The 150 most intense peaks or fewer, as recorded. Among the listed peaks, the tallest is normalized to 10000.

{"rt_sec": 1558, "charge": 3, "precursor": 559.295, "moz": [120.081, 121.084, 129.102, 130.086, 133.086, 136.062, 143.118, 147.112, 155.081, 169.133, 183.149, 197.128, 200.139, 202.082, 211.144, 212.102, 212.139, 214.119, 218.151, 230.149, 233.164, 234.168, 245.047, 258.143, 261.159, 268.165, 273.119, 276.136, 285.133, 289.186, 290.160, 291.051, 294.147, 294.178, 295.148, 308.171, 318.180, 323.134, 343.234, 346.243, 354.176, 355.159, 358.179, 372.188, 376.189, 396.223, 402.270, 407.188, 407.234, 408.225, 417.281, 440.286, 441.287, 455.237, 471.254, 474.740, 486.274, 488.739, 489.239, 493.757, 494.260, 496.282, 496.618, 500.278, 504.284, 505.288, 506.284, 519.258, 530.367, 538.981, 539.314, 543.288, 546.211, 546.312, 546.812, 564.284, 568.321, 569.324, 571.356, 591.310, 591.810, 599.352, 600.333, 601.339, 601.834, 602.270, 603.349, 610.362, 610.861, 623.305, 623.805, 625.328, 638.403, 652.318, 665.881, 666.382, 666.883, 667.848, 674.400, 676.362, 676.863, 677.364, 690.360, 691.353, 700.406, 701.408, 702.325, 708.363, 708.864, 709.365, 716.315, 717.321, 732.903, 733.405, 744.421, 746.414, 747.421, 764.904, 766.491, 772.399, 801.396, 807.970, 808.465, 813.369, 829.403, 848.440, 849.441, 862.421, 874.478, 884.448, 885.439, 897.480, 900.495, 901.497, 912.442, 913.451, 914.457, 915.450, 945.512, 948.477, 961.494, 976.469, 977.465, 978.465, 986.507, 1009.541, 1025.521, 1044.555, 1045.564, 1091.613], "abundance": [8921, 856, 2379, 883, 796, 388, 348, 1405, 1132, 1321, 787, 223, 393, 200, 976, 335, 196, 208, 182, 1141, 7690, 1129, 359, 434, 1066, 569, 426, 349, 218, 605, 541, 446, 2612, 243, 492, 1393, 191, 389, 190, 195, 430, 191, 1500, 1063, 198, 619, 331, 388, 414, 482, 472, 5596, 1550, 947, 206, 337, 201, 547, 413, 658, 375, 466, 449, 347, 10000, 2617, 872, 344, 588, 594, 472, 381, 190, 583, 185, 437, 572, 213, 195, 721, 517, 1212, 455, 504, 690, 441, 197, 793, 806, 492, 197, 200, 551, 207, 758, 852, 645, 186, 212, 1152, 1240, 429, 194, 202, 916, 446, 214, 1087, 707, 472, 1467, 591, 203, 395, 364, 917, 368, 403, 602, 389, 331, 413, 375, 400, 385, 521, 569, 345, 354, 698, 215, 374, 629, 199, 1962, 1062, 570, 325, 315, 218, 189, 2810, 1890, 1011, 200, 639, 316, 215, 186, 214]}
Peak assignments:
- 147.112: y1
- 294.147: y2
- 407.234: y3
- 504.284: y4
- 603.349: y5
- 700.406: y6
- 961.494: y8
- 623.305: y10 2+
- 708.363: y12 2+
- 764.904: y13 2+
- 261.159: b2
- 318.180: b3
- 568.321: b5
- 862.421: b7
- 976.469: b8
- 488.739: b8 2+
- 129.102: y1-H2O
- 130.086: y1-NH3
- 230.149: y2-CH4SO
- 276.136: y2-H2O
- 343.234: y3-CH4SO
- 440.286: y4-CH4SO
- 486.274: y4-H2O
- 897.480: y8-CH4SO
- 1044.555: y9-CH4SO
- 591.310: y10-CH4SO 2+
- 676.362: y12-CH4SO 2+
- 732.903: y13-CH4SO 2+
- 233.164: a2
- 948.477: a8
- 169.133: PV-CO internal
- 183.149: PL-CO internal
- 197.128: PV internal
- 211.144: PL internal
- 212.102: NP internal
- 285.133: HF internal
- 294.178: PVP internal
- 308.171: GLH internal
- 358.179: PLM[+15.9949] internal
- 408.225: NPVP internal
- 455.237: GLHF internal
- 546.211: HFM[+15.9949]N internal
- 120.081: immonium F
- 121.084: immonium F isotope
- 234.168: a2 isotope
- 295.148: y2 isotope
- 441.287: y4-CH4SO isotope
- 489.239: b8 2+ isotope
- 505.288: y4 isotope
- 569.324: b5 isotope
- 591.810: y10-CH4SO 2+ isotope
- 623.805: y10 2+ isotope
- 676.863: y12-CH4SO 2+ isotope
- 677.364: y12-CH4SO 2+ 2nd isotope
- 701.408: y6 isotope
- 708.864: y12 2+ isotope
- 709.365: y12 2+ 2nd isotope
- 977.465: b8 isotope
- 978.465: b8 2nd isotope
- 1045.564: y9-CH4SO isotope
Leading candidate: FIGLHFM[+15.9949]NPVPLM[+15.9949]K, 0.99
PTMs: oxidation on M7 and oxidation on M13 | Formula: C79H122N18O18S2 | Cleavages seen: 13 of 13 | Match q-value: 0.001 | Protein: 3-hydroxybutyryl-CoA dehydrogenase (CCNA_00752, A0A0H3C7Q1) | Position in protein: 137-150 | Neutral mass: 1674.863 Da

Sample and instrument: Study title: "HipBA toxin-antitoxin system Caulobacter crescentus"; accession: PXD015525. Sample species: Caulobacter vibrioides NA1000. Conditions of this sample: strain: NA1000; material: cells; genotype: wild type; time: exponential phase; medium: PYE; extract: SCX fraction, IMAC phosphopeptide enrichment. Proteolysis was carried out with trypsin. Spectra were recorded on Q Exactive using HCD fragmentation.